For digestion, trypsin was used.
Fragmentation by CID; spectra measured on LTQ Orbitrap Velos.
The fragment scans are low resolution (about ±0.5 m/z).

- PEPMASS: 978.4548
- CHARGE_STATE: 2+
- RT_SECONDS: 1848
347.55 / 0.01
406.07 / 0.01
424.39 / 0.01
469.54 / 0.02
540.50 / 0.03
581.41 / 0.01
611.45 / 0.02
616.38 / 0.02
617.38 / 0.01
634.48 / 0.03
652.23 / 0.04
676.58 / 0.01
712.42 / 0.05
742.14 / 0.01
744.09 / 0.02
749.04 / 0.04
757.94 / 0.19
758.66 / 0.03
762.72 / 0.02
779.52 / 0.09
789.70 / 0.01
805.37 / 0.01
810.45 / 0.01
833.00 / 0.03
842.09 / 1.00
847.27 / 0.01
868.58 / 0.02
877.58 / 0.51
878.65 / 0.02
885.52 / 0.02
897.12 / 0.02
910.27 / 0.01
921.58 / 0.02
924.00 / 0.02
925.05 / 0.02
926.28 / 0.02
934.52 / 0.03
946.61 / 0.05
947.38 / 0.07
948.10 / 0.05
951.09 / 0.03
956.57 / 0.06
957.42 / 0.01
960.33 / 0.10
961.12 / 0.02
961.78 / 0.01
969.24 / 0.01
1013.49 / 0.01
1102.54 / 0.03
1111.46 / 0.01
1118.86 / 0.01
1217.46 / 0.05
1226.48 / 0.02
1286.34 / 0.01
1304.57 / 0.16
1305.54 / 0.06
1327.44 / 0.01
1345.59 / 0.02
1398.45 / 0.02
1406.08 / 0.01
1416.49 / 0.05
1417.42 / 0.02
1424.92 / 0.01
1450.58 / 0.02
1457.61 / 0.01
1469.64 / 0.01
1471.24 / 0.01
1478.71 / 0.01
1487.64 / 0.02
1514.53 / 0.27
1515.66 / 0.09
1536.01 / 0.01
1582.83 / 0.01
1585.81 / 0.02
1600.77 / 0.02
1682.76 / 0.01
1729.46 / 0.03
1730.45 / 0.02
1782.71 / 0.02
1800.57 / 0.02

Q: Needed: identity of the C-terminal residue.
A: Histidine, H.

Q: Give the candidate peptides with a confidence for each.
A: TTAPAPISDDM(ox)QTAALEAH
Certainty: 99%
Not ruled out: none close

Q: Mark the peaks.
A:
* 540.50 = y5
* 712.42 = y7
* 1102.54 = y10
* 1217.46 = y11
* 1304.57 = y12
* 1514.53 = y14
* 757.94 = y14^2+
* 842.09 = y16^2+
* 877.58 = y17^2+
* 652.23 = b7
* 1416.49 = b14
* 749.04 = y14-H2O^2+
* 833.00 = y16-H2O^2+
* 634.48 = b7-H2O
* 1305.54 = y12 iso1
* 1417.42 = b14 iso1
* 1515.66 = y14 iso1

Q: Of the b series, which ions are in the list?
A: b7 and b14.

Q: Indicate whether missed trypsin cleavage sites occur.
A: There are none.